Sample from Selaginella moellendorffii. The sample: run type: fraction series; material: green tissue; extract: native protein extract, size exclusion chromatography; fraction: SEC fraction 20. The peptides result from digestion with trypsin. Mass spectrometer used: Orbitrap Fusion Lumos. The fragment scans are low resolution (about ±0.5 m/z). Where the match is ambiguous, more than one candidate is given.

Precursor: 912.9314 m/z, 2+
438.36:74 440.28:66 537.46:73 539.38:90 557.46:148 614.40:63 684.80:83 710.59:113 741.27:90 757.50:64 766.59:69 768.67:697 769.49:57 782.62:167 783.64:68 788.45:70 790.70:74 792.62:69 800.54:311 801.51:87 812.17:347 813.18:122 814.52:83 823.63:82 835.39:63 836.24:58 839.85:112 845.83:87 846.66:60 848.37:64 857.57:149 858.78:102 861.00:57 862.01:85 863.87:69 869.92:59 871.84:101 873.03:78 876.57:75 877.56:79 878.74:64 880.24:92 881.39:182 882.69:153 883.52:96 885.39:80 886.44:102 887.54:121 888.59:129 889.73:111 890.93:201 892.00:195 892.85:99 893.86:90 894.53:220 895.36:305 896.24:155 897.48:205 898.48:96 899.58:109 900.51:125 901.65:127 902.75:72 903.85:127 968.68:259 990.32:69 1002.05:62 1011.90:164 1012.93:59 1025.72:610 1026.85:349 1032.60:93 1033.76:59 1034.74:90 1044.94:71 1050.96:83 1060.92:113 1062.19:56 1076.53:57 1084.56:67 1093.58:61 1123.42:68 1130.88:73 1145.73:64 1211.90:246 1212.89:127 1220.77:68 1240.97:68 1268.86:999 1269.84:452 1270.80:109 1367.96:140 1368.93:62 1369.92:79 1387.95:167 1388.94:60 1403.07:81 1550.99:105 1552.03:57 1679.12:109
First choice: SDSPAVGWGGPGGYVYQK
Probability correct: 99%
Next best: -
Mods: none | Calculated mass: 1823.8479 Da | Precursor mass error: +0.2 ppm | Intensity explained: 48% | Bond coverage: 12 of 17 | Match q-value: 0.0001 | Measured neutral mass: 1823.848 Da
Fragment ions: 438.36 -> y3; 440.28 -> b5-H2O; 537.46 -> y4; 539.38 -> b6-H2O; 557.46 -> b6; 614.40 -> b7; 684.80 -> y13++; 757.50 -> y6; 768.67 -> y15++; 782.62 -> b8-H2O; 783.64 -> b8-H2O M+1; 800.54 -> b8; 801.51 -> b8 M+1; 812.17 -> y16++; 814.52 -> y7; 857.57 -> b9; 968.68 -> y9; 1025.72 -> y10; 1026.85 -> y10 M+1; 1211.90 -> y11; 1212.89 -> y11 M+1; 1268.86 -> y12; 1269.84 -> y12 M+1; 1367.96 -> y13; 1368.93 -> y13 M+1; 1369.92 -> b15-H2O; 1387.95 -> b15; 1388.94 -> b15 M+1; 1550.99 -> b16; 1552.03 -> b16 M+1